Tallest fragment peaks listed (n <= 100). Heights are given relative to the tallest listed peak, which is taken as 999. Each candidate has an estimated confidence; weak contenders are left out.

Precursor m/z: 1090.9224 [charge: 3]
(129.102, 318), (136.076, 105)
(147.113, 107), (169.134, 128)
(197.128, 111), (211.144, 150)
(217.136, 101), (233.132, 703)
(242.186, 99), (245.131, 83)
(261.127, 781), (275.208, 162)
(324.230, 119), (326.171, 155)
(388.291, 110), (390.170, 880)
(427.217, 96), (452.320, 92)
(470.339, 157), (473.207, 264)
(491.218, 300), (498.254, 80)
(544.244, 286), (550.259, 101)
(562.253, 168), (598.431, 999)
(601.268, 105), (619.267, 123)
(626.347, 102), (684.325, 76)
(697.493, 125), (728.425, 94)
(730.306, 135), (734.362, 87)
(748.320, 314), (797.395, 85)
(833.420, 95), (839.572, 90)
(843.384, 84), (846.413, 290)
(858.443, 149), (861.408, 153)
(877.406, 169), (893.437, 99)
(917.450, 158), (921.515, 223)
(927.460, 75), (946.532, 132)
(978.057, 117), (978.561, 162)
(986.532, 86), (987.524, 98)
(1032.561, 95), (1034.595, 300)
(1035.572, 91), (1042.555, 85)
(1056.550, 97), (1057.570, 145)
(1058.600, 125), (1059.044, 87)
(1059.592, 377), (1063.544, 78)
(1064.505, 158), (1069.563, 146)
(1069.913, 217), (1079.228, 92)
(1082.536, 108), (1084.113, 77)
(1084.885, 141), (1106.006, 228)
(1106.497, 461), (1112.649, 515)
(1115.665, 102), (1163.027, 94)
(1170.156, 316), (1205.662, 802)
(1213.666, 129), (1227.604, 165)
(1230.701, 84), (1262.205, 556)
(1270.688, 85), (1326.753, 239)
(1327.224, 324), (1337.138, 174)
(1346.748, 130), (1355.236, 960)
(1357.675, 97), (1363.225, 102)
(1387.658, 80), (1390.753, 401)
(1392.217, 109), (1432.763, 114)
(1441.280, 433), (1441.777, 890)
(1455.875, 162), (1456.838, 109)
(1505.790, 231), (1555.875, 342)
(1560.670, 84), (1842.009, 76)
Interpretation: M(ox)LETAGEIADGVLINASNPKDFEAAVPLIKK
Match confidence: 99%
PTMs: oxidation on M1
Monoisotopic mass: 3269.7217 Da
Backbone bonds with an ion: 22 of 30
Species: Methanococcus maripaludis
Neutral mass: 3269.745 Da
Residues whose order the peaks leave open: M1-L2, N15-N18, P19-K20, F22-E23, P27-L28
Identified fragments:
  598.431 y5
  1355.236 y26++
  1441.777 y28++ M+1
  390.170 b3
  1205.662 y23++
  261.127 b2
  233.132 a2
  1262.205 y24++
  1112.649 y21++
  1441.280 y28++
  1390.753 y27++
  129.102 y1-H2O
  1170.156 y22++
  748.320 b7
  1034.595 y19++
  491.218 b4
  544.244 b5-H2O
  473.207 b4-H2O
  1326.753 y25++
  1505.790 y29++
  921.515 y17++
  1337.138 b26++
  562.253 b5
  978.561 y18++ M+1
  275.208 y2
  1455.875 y13
  326.171 b3-CH4SO
  861.408 b8
  211.144 int(PL)
  730.306 b7-H2O
  1346.748 y26-NH3++
  1213.666 y11-NH3
  697.493 y6
  619.267 b6
  324.230 int(PLI)
  978.057 y18++
  1432.763 y28-NH3++
  197.128 b2-CH4SO
  388.291 y3
  147.113 y1
  601.268 b6-H2O
  1115.665 y10
  242.186 int(IK)
  427.217 b4-CH4SO
  728.425 y13++
  452.320 int(PLIK)
  839.572 y8
  843.384 b8-H2O
  1230.701 y11
  498.254 b5-CH4SO
  1084.113 y20++
  1842.009 y17

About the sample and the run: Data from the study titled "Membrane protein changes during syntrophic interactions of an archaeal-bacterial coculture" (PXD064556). Species listed for the study: Nitratidesulfovibrio vulgaris str. Hildenborough and Methanococcus maripaludis S2. enzyme=trypsin. Fragment spectra were generated by HCD and measured on Orbitrap Exploris 480.